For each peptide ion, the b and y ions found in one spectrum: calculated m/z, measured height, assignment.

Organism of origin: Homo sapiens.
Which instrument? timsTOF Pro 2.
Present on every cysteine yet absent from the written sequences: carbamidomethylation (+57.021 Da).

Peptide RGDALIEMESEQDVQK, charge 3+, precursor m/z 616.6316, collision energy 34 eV
	214.130(72) (b2)
	313.685(100) (b6^2)
	329.157(31) (b3)
	374.240(55) (y3)
	378.206(94) (b7^2)
	400.194(48) (b4)
	489.267(44) (y4)
	513.278(50) (b5)
	617.325(46) (y5)
	626.362(60) (b6)
	746.368(76) (y6)
	755.405(90) (b7)
	833.400(37) (y7)
	886.445(48) (b8)
	962.443(88) (y8)
	1015.488(53) (b9)
	1093.483(59) (y9)
	1102.520(45) (b10)
	1222.526(21) (y10)

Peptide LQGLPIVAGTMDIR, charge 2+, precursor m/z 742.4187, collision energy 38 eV
	242.150(44) (b2)
	288.203(78) (y2)
	299.171(41) (b3)
	403.230(61) (y3)
	412.255(100) (b4)
	509.308(27) (b5)
	534.270(41) (y4)
	622.392(36) (b6)
	692.340(15) (y6)
	721.461(59) (b7)
	763.377(31) (y7)
	862.445(50) (y8)
	975.529(23) (y9)
	1072.582(83) (y10)
	1185.666(33) (y11)
	1196.634(32) (b12)
	1242.688(8) (y12)

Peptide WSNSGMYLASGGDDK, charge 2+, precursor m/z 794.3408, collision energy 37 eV
	388.162(100) (b3)
	491.210(52) (y5)
	578.242(43) (y6)
	649.279(27) (y7)
	762.363(57) (y8)
	826.319(54) (b7)
	925.426(39) (y9)
	939.403(31) (b8)
	1056.467(42) (y10)
	1113.488(31) (y11)
	1200.520(31) (y12)
	1314.563(6) (y13)

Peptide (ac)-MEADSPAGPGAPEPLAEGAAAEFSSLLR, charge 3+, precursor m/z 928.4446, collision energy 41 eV
	303.101(100) (b2)
	374.138(53) (b3)
	401.287(20) (y3)
	488.319(55) (y4)
	489.165(60) (b4)
	576.197(32) (b5)
	722.420(50) (y6)
	744.287(36) (b7)
	766.409(45) (y15^2)
	801.308(46) (b8)
	851.462(44) (y7)
	879.457(77) (y17^2)
	922.499(22) (y8)
	955.383(47) (b10)
	992.013(48) (y20^2)
	993.536(86) (y9)
	1020.523(18) (y21^2)
	1026.420(76) (b11)
	1056.042(87) (y22^2)
	1104.568(35) (y23^2)
	1121.595(41) (y11)
	1148.084(91) (y24^2)
	1250.638(57) (y12)
	1252.515(20) (b13)
	1305.638(54) (y27^2)

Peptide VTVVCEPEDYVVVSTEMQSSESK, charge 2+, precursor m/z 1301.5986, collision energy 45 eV
	399.260(100) (b4)
	537.251(77) (y5)
	559.291(45) (b5)
	688.333(61) (b6)
	796.351(42) (y7)
	925.393(64) (y8)
	1026.441(23) (y9)
	1029.456(63) (b9)
	1113.473(38) (y10)
	1192.519(29) (b10)
	1212.541(11) (y11)
	1291.588(63) (b11)
	1311.610(8) (y12)
	1390.656(24) (b12)
	1410.678(20) (y13)
	1489.724(17) (b13)

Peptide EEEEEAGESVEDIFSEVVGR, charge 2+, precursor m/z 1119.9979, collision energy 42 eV
	232.140(49) (y2)
	259.092(94) (b2)
	331.209(34) (y3)
	388.135(75) (b3)
	430.277(81) (y4)
	517.178(81) (b4)
	559.320(100) (y5)
	646.220(99) (b5)
	646.352(86) (y6)
	717.257(38) (b6)
	774.279(100) (b7)
	793.420(100) (y7)
	903.321(96) (b8)
	906.504(52) (y8)
	990.353(68) (b9)
	1021.531(10) (y9)
	1089.422(18) (b10)
	1150.574(82) (y10)
	1218.464(72) (b11)
	1249.642(56) (y11)
	1336.674(67) (y12)
	1446.575(19) (b13)
	1593.644(55) (b14)

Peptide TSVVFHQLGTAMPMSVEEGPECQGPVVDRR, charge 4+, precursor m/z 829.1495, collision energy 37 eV
	571.304(76) (b11^2)
	656.825(90) (y11^2)
	685.336(73) (y12^2)
	685.350(64) (b13^2)
	799.410(24) (b7)
	814.378(83) (y14^2)
	907.429(60) (y16^2)
	908.442(39) (b17^2)
	1021.475(100) (y18^2)
	1070.563(40) (b10)
	1086.547(48) (y9)
	1086.995(38) (y19^2)
	1141.600(43) (b11)
	1272.641(76) (b12)

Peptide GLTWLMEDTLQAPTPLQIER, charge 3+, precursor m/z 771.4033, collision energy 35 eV
	304.162(37) (y2)
	378.224(85) (y6^2)
	428.748(43) (y7^2)
	458.240(15) (b4)
	477.274(57) (y8^2)
	512.793(100) (y9^2)
	545.304(61) (y4)
	571.324(25) (b5)
	658.388(37) (y5)
	702.364(7) (b6)
	755.441(78) (y6)
	831.407(32) (b7)
	856.489(26) (y7)
	946.434(7) (b8)
	953.541(68) (y8)
	1021.025(35) (y17^2)
	1024.579(59) (y9)
	1047.482(57) (b9)
	1152.637(43) (y10)
	1288.624(42) (b11)
	1359.661(18) (b12)
	1610.838(9) (y14)

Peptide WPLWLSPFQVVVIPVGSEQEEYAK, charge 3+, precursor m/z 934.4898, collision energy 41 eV
	381.213(36) (y3)
	618.791(100) (y11^2)
	696.387(45) (b5)
	1040.453(34) (y9)
	1139.521(11) (y10)
	1155.599(32) (b9)
	1236.574(24) (y11)
	1254.667(21) (b10)
	1349.658(24) (y12)

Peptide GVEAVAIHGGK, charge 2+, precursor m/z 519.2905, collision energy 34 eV
	261.156(42) (y3)
	286.140(32) (b3)
	357.177(47) (b4)
	398.215(100) (y4)
	511.299(50) (y5)
	582.336(41) (y6)
	681.404(37) (y7)
	752.441(39) (y8)
	881.484(61) (y9)

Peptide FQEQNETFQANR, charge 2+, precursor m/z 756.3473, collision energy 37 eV
	276.134(100) (b2)
	289.162(93) (y2)
	360.199(40) (y3)
	405.177(63) (b3)
	488.258(53) (y4)
	533.235(76) (b4)
	635.326(70) (y5)
	736.374(37) (y6)
	776.321(66) (b6)
	865.416(57) (y7)
	979.459(56) (y8)
	1107.518(38) (y9)
	1236.560(56) (y10)

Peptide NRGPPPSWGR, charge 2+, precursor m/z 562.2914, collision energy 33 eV
	271.151(62) (b2)
	328.173(96) (b3)
	418.220(7) (y3)
	425.226(15) (b4)
	505.252(48) (y4)
	522.278(30) (b5)
	602.305(100) (y5)
	699.357(96) (y6)
	706.363(49) (b7)
	796.410(32) (y7)
	853.432(62) (y8)
	892.442(54) (b8)
	949.464(29) (b9)

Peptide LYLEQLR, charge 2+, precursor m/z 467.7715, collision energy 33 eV
	277.155(39) (b2)
	288.203(24) (y2)
	416.262(40) (y3)
	545.304(57) (y4)
	658.388(95) (y5)
	821.452(100) (y6)